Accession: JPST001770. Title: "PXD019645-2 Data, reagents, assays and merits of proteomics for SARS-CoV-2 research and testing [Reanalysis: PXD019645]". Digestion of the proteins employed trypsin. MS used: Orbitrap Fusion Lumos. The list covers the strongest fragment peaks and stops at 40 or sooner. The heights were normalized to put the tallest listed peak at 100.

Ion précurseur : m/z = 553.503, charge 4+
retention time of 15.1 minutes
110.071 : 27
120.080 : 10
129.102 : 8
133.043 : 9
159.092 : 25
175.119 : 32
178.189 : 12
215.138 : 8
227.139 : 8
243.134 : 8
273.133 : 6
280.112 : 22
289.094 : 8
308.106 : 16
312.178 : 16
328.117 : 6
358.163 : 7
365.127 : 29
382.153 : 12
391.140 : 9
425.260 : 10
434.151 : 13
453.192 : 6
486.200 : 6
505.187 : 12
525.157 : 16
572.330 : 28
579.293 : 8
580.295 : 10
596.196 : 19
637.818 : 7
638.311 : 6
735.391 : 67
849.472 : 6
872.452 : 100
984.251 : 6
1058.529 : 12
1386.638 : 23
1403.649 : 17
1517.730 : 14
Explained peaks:
m/z 872.452: y6
m/z 735.391: y5
m/z 175.119: y1
m/z 365.127: b3
m/z 572.330: y4
m/z 110.071: immonium H
m/z 159.092: immonium W
m/z 280.112: a2
m/z 596.196: b5
m/z 1403.649: y10
m/z 308.106: b2
m/z 312.178: y2
m/z 525.157: b4
m/z 1058.529: y7
m/z 580.295: y8(2+)
m/z 120.080: immonium F
m/z 425.260: y3
m/z 133.043: a1
m/z 215.138: internal IE-CO
m/z 289.094: internal GC(+57.02)A
m/z 243.134: internal IE
m/z 358.163: internal IED
Interpretation: C(+57.02)FGC(+57.02)AVIEDTWHYFLHR (99%)
Mods: carbamidomethylation on C1 and carbamidomethylation on C4
Chemical formula: C101H139N27O26S2
Calculated monoisotopic mass: 2209.9826 Da
Explained intensity: 75%
Bond coverage: 13 of 16
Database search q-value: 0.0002
Order taken from the database: C1-F2, V6-I7, E8-D9